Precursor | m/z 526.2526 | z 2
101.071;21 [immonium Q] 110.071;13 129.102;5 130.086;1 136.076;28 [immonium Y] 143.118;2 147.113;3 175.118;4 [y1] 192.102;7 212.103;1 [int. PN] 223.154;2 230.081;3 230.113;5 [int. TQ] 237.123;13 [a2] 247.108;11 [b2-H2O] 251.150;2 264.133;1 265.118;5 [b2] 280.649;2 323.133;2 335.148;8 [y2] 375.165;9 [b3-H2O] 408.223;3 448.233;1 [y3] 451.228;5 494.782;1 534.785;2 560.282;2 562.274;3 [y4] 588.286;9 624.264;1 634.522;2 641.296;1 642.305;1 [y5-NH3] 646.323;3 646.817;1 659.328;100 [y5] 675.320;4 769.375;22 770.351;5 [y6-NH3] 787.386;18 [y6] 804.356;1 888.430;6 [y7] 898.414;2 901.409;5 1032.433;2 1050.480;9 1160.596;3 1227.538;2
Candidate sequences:
- YTQPNIC(cam)R | 99%
PTMs: carbamidomethylation on C7; Chemical formula: C44H70N14O14S; Calculated mass: 1050.4917 Da; Precursor error: -1.0 ppm; Intensity explained: 66%; Bonds covered: 7 of 7; Protein: DNA replication licensing factor MCM6 (MCM6, Q14566); Measured neutral mass: 1050.491 Da; Stretches of unproven order: none

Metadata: The sample was sourced from Homo sapiens. Sample conditions: strain: HCT116; material: cells; treatment: DSP crosslinking; extract: immunoprecipitation, on-bead tryptic digest. enzyme=trypsin. These spectra were measured on Q Exactive Plus. Processing: isotope clusters collapsed and converted to charge 1; other peaks left as measured.